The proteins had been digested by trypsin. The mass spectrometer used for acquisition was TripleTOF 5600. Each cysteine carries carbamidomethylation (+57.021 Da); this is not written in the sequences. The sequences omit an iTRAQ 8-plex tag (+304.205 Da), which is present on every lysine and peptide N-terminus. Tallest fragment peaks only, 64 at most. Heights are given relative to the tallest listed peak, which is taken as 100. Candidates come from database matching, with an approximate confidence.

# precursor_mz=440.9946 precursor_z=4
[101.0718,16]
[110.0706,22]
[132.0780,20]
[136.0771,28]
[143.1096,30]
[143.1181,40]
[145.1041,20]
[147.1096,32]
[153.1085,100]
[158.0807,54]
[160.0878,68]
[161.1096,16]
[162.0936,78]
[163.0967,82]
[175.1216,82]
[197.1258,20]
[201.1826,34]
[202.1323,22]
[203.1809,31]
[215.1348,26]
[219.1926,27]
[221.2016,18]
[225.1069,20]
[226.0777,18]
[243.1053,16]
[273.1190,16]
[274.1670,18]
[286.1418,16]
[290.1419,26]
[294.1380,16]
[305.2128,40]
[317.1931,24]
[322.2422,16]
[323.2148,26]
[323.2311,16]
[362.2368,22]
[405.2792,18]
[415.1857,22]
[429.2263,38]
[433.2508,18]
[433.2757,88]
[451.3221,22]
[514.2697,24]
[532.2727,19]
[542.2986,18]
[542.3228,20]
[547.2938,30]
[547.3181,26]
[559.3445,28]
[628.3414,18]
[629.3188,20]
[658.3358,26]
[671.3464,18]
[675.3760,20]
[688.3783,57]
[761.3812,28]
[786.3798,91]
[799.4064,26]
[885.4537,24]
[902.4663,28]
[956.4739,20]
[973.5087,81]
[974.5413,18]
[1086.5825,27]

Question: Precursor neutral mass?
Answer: In daltons, 1759.949, from (m/z − 1.00728) × 4.

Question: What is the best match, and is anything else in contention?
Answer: QNQIAVDEIRDR [0.99]

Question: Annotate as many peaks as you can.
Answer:
* 101.0718 = immonium Q
* 175.1216 = y1
* 273.1190 = y2-NH3
* 286.1418 = int. AVD
* 290.1419 = y2
* 305.2128 = cleaved tag
* 405.2792 = a1
* 415.1857 = int. AVDE
* 429.2263 = y3-NH3
* 433.2757 = b1
* 542.2986 = y4-NH3
* 547.3181 = b2
* 658.3358 = b3-NH3
* 671.3464 = y5-NH3
* 675.3760 = b3
* 688.3783 = y5
* 786.3798 = y6-NH3
* 885.4537 = y7-NH3
* 902.4663 = y7
* 956.4739 = y8-NH3
* 973.5087 = y8
* 1086.5825 = y9

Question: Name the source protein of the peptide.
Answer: Myeloperoxidase (MPO, A0ABI7ZAM4), residues 535 to 546; number of other genes with the same peptide: 1.

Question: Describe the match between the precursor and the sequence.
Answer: Against the calculated m/z of 440.9944, the error is +0.5 ppm.